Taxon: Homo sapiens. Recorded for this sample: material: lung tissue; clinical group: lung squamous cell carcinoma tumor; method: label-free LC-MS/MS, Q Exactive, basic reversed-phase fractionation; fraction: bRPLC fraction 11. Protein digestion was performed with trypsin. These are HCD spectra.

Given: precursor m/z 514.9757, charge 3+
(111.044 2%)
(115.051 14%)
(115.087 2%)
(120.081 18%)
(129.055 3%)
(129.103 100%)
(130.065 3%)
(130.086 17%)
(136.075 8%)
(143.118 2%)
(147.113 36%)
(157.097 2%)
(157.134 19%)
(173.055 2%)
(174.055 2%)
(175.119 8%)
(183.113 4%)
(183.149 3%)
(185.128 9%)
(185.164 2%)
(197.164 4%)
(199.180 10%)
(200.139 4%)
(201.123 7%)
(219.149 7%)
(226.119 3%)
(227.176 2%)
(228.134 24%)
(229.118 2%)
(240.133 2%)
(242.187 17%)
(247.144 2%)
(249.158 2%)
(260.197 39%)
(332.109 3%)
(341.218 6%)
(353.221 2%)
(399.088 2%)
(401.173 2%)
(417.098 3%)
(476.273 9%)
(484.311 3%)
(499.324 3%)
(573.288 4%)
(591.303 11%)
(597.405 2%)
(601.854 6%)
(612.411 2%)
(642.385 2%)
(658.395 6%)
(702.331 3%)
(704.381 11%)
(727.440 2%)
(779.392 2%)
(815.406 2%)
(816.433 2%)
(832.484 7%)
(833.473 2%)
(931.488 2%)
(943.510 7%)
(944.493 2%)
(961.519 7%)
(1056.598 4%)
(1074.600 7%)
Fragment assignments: b_1 (115.051), y_1-H2O (129.103), y_1-NH3 (130.086), y_1 (147.113), int LL-CO (199.180), a_2 (200.139), int LD-CO (201.123), int LL (227.176), b_2 (228.134), int LD (229.118), y_2-H2O (242.187), y_2 (260.197), int DTD (332.109), b_3 (341.218), y_4 (476.273), int LKLE (484.311), int KLEK (499.324), y_5-H2O (573.288), y_5 (591.303), y_10 2+ (601.854), y_11 2+ (658.395), y_6 (704.381), y_7 (832.484), y_8-H2O (943.510), y_8-NH3 (944.493), y_8 (961.519), y_9-H2O (1056.598), y_9 (1074.600)
Peptide: (+43.01)-ALLKLEKLDTDLK
Match probability: 0.99
Elemental formula: C69H123N17O22
Theoretical neutral mass: 1541.9029 Da
Matched intensity: 72%
Backbone bonds with an ion: 11 of 12
From protein: COP9 signalosome complex subunit 1 (GPS1, Q13098)
Organism: Homo sapiens
Neutral mass: 1541.905 Da
Order taken from the database: T10-D11